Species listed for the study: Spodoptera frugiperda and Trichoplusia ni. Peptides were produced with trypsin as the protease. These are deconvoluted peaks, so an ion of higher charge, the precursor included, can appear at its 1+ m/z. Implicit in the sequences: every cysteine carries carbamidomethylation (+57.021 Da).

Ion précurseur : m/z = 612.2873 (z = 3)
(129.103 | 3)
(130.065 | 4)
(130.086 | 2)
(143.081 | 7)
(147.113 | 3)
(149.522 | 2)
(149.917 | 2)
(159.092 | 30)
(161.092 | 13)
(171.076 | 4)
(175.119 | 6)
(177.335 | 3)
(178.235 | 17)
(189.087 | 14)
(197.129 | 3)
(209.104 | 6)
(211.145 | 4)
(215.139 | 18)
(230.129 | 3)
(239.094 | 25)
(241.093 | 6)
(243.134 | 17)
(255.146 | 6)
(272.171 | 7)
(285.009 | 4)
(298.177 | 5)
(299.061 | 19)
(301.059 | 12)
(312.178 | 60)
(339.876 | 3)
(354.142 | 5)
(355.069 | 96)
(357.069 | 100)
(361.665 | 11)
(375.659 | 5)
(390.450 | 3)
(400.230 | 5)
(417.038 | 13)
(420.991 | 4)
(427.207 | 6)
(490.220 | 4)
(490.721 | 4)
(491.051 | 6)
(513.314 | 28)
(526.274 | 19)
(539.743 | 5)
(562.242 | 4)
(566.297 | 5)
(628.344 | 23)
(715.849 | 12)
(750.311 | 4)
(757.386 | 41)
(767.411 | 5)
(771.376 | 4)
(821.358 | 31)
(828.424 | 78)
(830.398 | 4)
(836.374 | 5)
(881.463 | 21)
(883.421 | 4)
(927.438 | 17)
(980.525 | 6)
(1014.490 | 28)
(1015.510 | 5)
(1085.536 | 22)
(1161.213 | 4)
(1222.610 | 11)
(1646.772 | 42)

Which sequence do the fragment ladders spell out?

Converting the precursor at m/z 612.2873 (3+) to neutral mass gives 1833.840 Da.

We read the y series from the C-terminus, starting from water plus a proton (19.018):
y1 175.119: +156.101 = R
y2 272.171: +97.052 = P
y3 400.230: +128.059 = Q
y4 513.314: +113.084 = L/I
y5 628.344: +115.030 = D
y6 757.386: +129.042 = E
y7 828.424: +71.038 = A
y8 1014.490: +186.066 = W
y9 1085.536: +71.046 = A
y10 1222.610: +137.074 = H
y(n) 1646.772: +424.162 = an unread stretch
Last y ion to MH+: 188.08 = a mass that would fit G + M, or S + T

b-ion series, N-terminus onward, starting at 1.007 (a proton):
b2 189.087: +188.080 = a mass that would fit G + M, or S + T
b(n) 750.311: +561.224 = an unread stretch
b(n) 821.358: +71.047 = A

From these steps alone: [188.080 Da][424.162 Da]HAWAEDLQPR. L is written for L/I.

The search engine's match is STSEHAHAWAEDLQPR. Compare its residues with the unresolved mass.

- ST: calculated 188.080, observed 188.080
- SEHA: calculated 424.171, observed 424.162
Its calculated mass is 1833.839 Da, and the precursor gives 1833.840.

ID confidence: high
Peak identities:
ion	m/z
imm W	159.092
a2	161.092
b2-H2O	171.076
y1	175.119
b2	189.087
int. HA	209.104
y2-NH3	255.146
y2	272.171
int. SEH	354.142
b7++	375.659
y3	400.230
y4	513.314
b10++	539.743
y5	628.344
y12++	715.849
b7	750.311
y6	757.386
y13-H2O++	771.376
b8	821.358
y7	828.424
y8	1014.490
y9	1085.536
y10	1222.610
y14	1646.772